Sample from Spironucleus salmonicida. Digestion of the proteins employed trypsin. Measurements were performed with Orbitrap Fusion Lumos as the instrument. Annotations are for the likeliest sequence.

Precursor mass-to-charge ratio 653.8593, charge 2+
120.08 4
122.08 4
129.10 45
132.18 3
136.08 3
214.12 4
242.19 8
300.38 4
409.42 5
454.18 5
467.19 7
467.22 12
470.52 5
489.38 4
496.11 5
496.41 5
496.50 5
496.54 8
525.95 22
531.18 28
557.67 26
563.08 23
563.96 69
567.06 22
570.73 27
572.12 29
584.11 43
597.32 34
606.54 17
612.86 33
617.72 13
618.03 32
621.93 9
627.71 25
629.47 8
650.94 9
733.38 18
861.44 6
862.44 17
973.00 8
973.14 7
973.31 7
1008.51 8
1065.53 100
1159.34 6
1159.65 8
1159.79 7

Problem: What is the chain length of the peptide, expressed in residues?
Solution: The peptide has 11 residues.

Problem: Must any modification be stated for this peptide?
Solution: Modifications to report: none.

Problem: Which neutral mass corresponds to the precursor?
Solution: In daltons, 1305.704, from (m/z − 1.00728) × 2.

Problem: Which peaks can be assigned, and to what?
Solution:
733.38: y6
861.44: y7 +Q
1008.51: y8 +F
1065.53: y9 +G
597.32: y10++ +K
242.19: b2 +IK
120.08: imm F

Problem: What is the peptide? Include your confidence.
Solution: IKGFQTDLQTR 99%